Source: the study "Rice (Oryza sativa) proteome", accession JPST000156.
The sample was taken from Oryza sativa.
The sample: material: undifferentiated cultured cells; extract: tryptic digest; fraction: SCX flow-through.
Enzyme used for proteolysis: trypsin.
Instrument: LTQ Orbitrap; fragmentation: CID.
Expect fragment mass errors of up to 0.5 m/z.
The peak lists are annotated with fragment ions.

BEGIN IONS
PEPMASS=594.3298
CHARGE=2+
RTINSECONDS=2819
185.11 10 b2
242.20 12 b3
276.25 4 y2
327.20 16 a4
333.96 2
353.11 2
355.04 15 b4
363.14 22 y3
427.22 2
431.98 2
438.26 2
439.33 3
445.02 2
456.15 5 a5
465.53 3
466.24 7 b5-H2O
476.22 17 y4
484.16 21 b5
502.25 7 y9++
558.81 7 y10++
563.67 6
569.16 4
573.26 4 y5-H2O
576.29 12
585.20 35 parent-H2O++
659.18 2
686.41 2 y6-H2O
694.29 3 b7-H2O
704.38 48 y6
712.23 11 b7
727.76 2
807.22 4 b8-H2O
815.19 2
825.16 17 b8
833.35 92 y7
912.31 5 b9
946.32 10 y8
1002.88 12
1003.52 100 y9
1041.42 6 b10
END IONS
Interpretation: ALGLELDLSEK
ID confidence: 0.99
Other contenders: nothing close
PTMs: none
Formula: C52H90N12O19
Calculated mass: 1186.6445 Da
Mass error: +0.4 ppm
Share of listed intensity explained: 89%
Cleavages seen: 9 of 10
Protein: Peroxiredoxin-2C (PRXIIC, Q9FR35)
Location: 111-121
Organism: Oryza sativa
Observed mass: 1186.645 Da
Residues whose order the peaks leave open: L6-D7